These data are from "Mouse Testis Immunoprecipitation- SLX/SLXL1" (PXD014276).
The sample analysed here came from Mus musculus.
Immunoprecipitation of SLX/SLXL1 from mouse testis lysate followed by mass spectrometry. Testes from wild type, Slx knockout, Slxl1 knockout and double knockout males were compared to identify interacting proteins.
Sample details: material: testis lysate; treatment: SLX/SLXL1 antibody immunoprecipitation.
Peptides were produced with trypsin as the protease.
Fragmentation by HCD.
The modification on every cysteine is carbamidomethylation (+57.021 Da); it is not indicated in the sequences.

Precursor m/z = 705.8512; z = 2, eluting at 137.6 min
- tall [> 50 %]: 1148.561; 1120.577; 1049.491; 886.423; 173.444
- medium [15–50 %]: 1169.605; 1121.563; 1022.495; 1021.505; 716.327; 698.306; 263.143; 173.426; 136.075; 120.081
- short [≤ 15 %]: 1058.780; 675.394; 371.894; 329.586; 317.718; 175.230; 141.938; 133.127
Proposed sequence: RDDLESLGYVLM, 90%
Molecular formula: C61H99N15O21S | Monoisotopic mass: 1409.6861 Da | Precursor mass error: +1.3 ppm | Share of listed intensity explained: 51% | Cleavages seen: 4 of 11 | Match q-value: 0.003 | Neutral mass: 1409.688 Da | Cleavage: one end was not made by the enzyme
Fragment matches: b8 at 886.42, b9 at 1049.49, b10 at 1148.56, Y immonium at 136.08, y2 at 263.14, y10-H2O at 1121.56, b6 at 716.33, b6-H2O at 698.31